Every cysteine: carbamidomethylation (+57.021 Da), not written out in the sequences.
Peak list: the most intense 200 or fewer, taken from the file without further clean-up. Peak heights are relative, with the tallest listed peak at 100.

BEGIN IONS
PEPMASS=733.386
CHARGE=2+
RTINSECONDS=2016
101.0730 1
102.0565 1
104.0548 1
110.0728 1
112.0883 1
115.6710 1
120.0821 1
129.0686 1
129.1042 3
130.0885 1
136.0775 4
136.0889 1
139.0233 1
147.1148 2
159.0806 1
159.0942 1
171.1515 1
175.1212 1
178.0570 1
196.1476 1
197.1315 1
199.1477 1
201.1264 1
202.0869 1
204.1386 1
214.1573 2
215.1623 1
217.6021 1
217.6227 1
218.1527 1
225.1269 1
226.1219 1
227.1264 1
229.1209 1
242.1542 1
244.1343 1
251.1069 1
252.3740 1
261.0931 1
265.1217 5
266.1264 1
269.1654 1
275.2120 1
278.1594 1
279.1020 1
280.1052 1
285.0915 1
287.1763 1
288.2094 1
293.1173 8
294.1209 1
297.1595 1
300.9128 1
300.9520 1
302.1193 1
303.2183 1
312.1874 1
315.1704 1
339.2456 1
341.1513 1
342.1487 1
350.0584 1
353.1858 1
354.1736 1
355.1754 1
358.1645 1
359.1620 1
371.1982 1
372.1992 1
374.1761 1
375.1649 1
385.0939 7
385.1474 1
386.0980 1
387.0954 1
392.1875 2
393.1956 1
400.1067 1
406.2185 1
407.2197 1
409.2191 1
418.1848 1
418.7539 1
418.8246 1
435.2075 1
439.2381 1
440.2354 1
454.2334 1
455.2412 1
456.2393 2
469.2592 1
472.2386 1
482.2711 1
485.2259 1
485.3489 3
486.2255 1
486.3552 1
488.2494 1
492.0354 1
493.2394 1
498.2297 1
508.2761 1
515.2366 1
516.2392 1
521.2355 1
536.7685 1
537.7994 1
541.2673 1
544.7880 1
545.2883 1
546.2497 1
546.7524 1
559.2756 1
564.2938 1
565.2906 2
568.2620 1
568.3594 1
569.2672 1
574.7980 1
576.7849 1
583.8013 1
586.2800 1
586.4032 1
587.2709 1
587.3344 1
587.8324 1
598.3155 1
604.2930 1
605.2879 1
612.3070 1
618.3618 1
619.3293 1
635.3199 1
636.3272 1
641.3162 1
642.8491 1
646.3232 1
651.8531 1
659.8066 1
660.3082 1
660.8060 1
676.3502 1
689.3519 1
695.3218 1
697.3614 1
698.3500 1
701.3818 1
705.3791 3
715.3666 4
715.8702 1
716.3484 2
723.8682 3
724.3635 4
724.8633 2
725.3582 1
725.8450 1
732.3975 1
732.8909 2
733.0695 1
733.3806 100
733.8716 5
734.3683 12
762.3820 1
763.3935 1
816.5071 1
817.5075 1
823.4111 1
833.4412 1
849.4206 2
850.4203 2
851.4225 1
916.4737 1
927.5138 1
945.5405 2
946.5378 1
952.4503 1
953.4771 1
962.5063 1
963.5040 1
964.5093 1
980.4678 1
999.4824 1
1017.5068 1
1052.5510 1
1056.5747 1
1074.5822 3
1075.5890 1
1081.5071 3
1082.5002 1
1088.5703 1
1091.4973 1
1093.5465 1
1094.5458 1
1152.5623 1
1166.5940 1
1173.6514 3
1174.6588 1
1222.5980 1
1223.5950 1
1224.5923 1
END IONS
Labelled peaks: 147.1148 y1 +K; 275.2120 y2 +K; 485.3489 y4 +PL; 586.4032 y5 +T; 945.5405 y8 +ETE; 1074.5822 y9 +E; 537.7994 y9(2+); 1173.6514 y10 +V; 587.3344 y10(2+); 651.8531 y11(2+) +E; 293.1173 b2 +YE; 392.1875 b3 +V; 521.2355 b4 +E; 129.1042 y1-H2O; 130.0885 y1-NH3; 1056.5747 y9-H2O; 642.8491 y11-H2O(2+); 374.1761 b3-H2O; 265.1217 a2; 493.2394 a4; 733.3806 parent(2+); 339.2456 internal PLK; 358.1645 internal EVE; 102.0565 Imm-E; 136.0775 Imm-Y; 266.1264 a2 M+1; 294.1209 b2 M+1; 486.3552 y4 M+1; 587.8324 y10(2+) M+1; 946.5378 y8 M+1; 1075.5890 y9 M+1; 1174.6588 y10 M+1
Sequences that fit:
1) YEVEETETPLKK	very strong, 99%
PTMs: none
Formula: C65H104N14O24
Calculated mass: 1464.7348 Da
Source protein: Formamidopyrimidine-DNA glycosylase (mutM, A0A7Z8CY35)
Organism: Carnobacterium divergens
Residues whose order the peaks leave open: E5-E7, P9-L10

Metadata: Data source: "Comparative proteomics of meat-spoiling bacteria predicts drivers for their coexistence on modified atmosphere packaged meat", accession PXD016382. Conditions of this sample: material: bacterial cells; medium: meat simulation medium; time: exponential growth phase. The digestion used trypsin. Acquired on Q Exactive HF-X with HCD.